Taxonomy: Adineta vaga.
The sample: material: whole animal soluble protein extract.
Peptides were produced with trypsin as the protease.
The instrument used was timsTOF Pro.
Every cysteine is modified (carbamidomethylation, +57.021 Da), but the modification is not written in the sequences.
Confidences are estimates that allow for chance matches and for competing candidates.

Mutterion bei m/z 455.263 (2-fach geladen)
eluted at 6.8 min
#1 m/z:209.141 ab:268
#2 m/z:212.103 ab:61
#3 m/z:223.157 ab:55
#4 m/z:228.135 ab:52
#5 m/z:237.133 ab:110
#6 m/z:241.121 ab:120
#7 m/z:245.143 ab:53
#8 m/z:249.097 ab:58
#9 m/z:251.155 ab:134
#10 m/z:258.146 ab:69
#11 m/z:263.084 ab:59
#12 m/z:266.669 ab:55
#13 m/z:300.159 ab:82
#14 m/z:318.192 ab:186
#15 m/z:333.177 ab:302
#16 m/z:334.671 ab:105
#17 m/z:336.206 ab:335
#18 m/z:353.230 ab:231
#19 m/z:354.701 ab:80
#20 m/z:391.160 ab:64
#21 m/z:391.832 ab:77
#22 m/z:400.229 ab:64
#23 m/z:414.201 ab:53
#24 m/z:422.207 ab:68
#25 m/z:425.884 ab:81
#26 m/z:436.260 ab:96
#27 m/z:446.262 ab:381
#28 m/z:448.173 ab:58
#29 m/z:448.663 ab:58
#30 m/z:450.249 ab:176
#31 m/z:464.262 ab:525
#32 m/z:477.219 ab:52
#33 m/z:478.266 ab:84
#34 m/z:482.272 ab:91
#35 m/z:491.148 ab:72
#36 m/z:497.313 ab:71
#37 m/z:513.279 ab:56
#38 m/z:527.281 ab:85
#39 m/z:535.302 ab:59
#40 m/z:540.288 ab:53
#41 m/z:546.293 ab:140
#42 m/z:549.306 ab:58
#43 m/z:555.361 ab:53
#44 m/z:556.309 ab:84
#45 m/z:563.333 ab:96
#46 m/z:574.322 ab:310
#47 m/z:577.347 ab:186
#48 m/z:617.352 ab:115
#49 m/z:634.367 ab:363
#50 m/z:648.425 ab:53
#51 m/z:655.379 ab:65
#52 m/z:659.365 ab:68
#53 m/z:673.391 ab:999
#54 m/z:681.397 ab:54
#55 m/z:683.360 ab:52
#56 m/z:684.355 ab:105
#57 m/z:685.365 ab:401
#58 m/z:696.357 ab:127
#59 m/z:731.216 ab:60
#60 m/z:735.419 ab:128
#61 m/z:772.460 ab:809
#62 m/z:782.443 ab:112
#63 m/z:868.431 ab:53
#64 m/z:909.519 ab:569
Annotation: {"333.177": "y3 +GEK", "446.262": "y4 +I", "574.322": "y5 +Q", "673.391": "y6 +V", "772.460": "y7 +V", "237.133": "b2 +HV", "336.206": "b3 +V", "464.262": "b4 +Q", "577.347": "b5 +I", "634.367": "b6 +G", "258.146": "y2-H2O", "556.309": "y5-H2O", "655.379": "y6-H2O", "318.192": "b3-H2O", "209.141": "a2", "909.519": "p", "228.135": "int. VQ", "300.159": "int. IGE"}
Best candidate: HVVQIGEK (confidence 99%)
Backbone bonds with an ion: 6 of 7
Precursor neutral mass: 908.511 Da
Residues the ladder does not order: E7-K8